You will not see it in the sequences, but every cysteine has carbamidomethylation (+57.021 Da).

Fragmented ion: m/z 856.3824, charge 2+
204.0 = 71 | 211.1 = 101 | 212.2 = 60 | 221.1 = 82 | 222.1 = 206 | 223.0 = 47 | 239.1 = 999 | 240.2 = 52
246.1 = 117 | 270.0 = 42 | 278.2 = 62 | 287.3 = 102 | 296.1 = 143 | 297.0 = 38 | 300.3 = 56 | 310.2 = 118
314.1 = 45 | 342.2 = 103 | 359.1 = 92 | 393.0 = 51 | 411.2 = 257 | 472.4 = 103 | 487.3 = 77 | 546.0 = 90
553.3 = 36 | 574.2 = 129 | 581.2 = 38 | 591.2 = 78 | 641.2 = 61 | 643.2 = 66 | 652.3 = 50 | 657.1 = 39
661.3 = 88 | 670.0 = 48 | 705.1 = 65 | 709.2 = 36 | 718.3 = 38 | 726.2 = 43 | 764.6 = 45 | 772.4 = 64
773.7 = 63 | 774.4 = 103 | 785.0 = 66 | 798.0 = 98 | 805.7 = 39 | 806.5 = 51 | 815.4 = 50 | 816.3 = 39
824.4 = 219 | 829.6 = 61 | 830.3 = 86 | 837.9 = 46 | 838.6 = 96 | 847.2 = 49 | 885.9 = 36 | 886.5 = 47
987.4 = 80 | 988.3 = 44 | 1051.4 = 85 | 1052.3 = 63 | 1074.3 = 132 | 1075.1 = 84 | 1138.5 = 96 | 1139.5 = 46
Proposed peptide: THGDYSTNMAM[Oxidation]QLAR
Match confidence: about even
Could also be: THGDYSTNM[Oxidation]AMQLAR (about even)
Protein match: Arginine--tRNA ligase (argS, P46906)
Position in protein: 42-56
Protein's organism: Bacillus subtilis
Fragment assignments, assuming the first: 246.1 -> y2 | 359.1 -> y3 | 487.3 -> y4 | 1051.4 -> y9 | 1138.5 -> y10 | 239.1 -> b2 | 296.1 -> b3 | 411.2 -> b4 | 574.2 -> b5 | 661.3 -> b6 | 342.2 -> y3-NH3 | 221.1 -> b2-H2O | 222.1 -> b2-NH3 | 278.2 -> b3-H2O | 393.0 -> b4-H2O | 643.2 -> b6-H2O | 211.1 -> a2 | 1052.3 -> y9 M+1 | 1139.5 -> y10 M+1

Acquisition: The sample was obtained from Bacillus subtilis subsp. subtilis NCIB 3610 = ATCC 6051 = DSM 10. The sample: strain: NCIB 3610; material: pellicle biofilm cells; time: 32 h. The digesting enzyme was trypsin. For these spectra the fragmentation method was HCD. Fragment masses are of low resolution, good to about 0.5 m/z.